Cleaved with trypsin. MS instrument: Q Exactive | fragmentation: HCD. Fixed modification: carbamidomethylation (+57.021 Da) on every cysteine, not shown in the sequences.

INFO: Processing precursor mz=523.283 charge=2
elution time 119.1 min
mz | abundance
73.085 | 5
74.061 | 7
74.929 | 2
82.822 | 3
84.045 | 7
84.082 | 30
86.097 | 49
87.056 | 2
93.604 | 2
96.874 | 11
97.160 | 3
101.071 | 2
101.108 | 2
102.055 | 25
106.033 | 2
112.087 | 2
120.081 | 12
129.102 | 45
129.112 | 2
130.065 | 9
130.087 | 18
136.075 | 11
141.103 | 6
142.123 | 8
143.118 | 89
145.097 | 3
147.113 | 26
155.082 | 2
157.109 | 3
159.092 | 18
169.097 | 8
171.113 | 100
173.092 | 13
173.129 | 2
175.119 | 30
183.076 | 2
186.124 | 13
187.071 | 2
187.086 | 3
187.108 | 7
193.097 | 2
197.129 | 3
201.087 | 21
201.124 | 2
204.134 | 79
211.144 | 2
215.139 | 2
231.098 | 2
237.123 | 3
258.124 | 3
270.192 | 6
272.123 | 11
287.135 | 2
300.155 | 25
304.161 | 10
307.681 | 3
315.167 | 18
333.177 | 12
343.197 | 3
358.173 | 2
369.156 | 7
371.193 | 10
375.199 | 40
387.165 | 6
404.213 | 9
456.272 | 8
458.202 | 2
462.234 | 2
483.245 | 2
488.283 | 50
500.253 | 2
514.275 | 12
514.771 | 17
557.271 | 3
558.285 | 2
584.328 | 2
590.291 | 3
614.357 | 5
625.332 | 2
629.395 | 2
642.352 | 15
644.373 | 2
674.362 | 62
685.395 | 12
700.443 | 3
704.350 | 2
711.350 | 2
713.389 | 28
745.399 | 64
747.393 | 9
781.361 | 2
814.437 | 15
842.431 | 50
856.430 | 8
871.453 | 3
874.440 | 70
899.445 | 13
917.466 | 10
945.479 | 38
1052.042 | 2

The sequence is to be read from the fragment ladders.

For the precursor at m/z 523.283 in charge state 2+, the neutral mass is 1044.551 Da.

With water plus a proton (19.018) as the starting point, the y ladder from the C-terminus reads:
y1 147.113: +128.095 = K
y2 204.134: +57.021 = G
y3 333.177: +129.043 = E
y4 404.213: +71.036 = A
y5 590.291: +186.078 = W
Step from the last y ion to MH+: 455.27 = an unread stretch

b fragments, read from the N-terminus, starting with one proton (1.007):
b2 270.192: +269.185 = a gap (could be L/I + R, in either order)
b3 456.272: +186.080 = W
b4 642.352: +186.080 = W
b5 713.389: +71.037 = A
b6 842.431: +129.042 = E
b7 899.445: +57.014 = G
Delta mass, final b ion to full peptide (MH+ minus water): 128.10 = K

Together the steps give <269.185>WWAEGK, with each open stretch written as its mass.

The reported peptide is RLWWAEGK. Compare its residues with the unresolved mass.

RL accounts for the 269.185 gap (calc. 269.185).
Total: 1044.550 Da calculated, 1044.551 Da from the precursor.

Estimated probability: 99%
Fragment matches:
147.11  y1 +K
204.13  y2 +G
333.18  y3 +E
404.21  y4 +A
590.29  y5 +W
270.19  b2 +RL
456.27  b3 +W
642.35  b4 +W
713.39  b5 +A
842.43  b6 +E
899.45  b7 +G
129.10  y1-H2O
130.09  y1-NH3
186.12  y2-H2O
187.11  y2-NH3
315.17  y3-H2O
287.14  y5-NH3++
871.45  y7-H2O
129.11  a1
614.36  a4
685.40  a5
814.44  a6
514.28  precursor-H2O++
514.77  precursor-NH3++
369.16  int. WAE-H2O
387.17  int. WAE
84.05  imm. E-H2O
84.08  imm. K-NH3
86.10  imm. L/I
101.11  imm. K
102.06  imm. E
112.09  imm. R-NH3
159.09  imm. W